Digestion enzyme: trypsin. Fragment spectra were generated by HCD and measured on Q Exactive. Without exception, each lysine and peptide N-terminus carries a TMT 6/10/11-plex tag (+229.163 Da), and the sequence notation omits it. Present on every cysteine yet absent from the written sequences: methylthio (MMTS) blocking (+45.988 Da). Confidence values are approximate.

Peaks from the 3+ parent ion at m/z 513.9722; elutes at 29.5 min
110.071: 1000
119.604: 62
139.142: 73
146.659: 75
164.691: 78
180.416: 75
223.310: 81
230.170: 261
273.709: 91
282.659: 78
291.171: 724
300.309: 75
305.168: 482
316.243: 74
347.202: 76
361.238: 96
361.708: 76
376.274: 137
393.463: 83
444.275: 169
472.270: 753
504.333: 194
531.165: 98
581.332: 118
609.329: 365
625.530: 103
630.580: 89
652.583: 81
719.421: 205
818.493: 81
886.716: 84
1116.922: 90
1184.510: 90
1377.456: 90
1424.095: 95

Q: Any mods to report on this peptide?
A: The answer is no.

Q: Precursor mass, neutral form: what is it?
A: Using (m/z − 1.00728) × 3, the mass is 1538.895 Da.

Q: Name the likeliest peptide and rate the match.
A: NQHLVSQQK (99%)

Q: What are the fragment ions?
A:
mz,ion
110.07,H immonium
230.17,cleaved tag
305.17,b3^2
361.71,b4^2
376.27,y1
444.28,a2
472.27,b2
504.33,y2
581.33,a3
609.33,b3
719.42,y4
818.49,y5